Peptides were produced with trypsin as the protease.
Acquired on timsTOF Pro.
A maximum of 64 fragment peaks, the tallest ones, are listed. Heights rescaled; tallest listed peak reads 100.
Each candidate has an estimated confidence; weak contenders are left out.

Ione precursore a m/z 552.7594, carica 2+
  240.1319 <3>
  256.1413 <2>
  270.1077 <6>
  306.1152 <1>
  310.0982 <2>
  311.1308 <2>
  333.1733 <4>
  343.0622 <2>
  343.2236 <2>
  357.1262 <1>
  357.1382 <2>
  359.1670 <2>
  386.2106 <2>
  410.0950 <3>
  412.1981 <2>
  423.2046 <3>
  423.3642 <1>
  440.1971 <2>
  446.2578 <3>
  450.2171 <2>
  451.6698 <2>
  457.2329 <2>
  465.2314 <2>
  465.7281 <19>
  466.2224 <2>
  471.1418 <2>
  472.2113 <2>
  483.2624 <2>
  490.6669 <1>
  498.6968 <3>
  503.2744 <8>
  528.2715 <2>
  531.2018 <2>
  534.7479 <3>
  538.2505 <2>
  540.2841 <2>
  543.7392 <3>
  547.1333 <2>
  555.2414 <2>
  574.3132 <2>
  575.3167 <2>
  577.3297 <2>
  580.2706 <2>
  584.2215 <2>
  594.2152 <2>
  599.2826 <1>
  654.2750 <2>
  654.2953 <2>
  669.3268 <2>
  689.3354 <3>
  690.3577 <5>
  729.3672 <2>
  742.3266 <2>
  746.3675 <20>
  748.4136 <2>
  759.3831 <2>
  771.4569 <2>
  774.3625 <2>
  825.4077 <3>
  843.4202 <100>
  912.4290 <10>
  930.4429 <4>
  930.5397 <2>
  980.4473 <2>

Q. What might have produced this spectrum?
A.
1. SSSPGDAGLGEK, probability 99%

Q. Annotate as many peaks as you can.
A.
270.1077 → int PGD
333.1733 → y3
357.1382 → int SPGD
446.2578 → y4
465.7281 → y10^2+
503.2744 → y5
531.2018 → b6
574.3132 → y6
584.2215 → b7-H2O
689.3354 → y7
746.3675 → y8
825.4077 → y9-H2O
843.4202 → y9
912.4290 → y10-H2O
930.4429 → y10